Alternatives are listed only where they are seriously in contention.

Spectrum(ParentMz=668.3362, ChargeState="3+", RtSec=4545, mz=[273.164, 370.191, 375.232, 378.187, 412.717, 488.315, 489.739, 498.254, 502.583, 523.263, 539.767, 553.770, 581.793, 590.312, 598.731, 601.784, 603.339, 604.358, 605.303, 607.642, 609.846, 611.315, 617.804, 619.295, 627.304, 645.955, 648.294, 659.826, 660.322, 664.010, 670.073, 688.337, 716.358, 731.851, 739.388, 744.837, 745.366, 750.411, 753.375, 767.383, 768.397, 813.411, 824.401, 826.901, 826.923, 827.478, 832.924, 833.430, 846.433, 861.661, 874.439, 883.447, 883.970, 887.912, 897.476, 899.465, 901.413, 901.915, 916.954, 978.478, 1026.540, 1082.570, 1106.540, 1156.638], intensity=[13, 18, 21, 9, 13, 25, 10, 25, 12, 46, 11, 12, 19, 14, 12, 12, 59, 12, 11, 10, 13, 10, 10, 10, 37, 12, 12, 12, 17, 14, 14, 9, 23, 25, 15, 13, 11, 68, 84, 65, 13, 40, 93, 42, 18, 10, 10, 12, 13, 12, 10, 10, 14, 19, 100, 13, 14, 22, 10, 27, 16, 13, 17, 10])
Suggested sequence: [+57.0215]-ITHNPFGPGQFFDLSIR (confidence 45%); ITH[+57.0215]NPFGPGQFFDLSIR (confidence 30%); other (confidence 25%)
The doubt is over which residue is modified.
Observed mass: 2001.987 Da
Peak identities for the first candidate: y3 = 375.232, y4 = 488.315, b9²⁺ = 489.739, b4 = 523.263, b10²⁺ = 553.770, y10-NH3²⁺ = 581.793, y10²⁺ = 590.312, y5 = 603.339, b11²⁺ = 627.304, a6 = 739.388, y6 = 750.411, b6 = 767.383, b7 = 824.401, y7 = 897.476, y16²⁺ = 916.954, b9 = 978.478, y9 = 1082.570, b10 = 1106.540

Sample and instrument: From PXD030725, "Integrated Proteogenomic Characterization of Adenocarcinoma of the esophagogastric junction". Sample origin: Homo sapiens. Proteomic and phosphoproteomic profiling of esophagogastric junction adenocarcinoma tumors and paired normal adjacent tissues from patients. The design supports tumor versus normal adjacent tissue comparisons and comparison of proteomic subtypes among tumors. Recorded for this sample: material: esophagogastric junction tissue. The proteins had been digested by trypsin. Spectrometer: autoflex.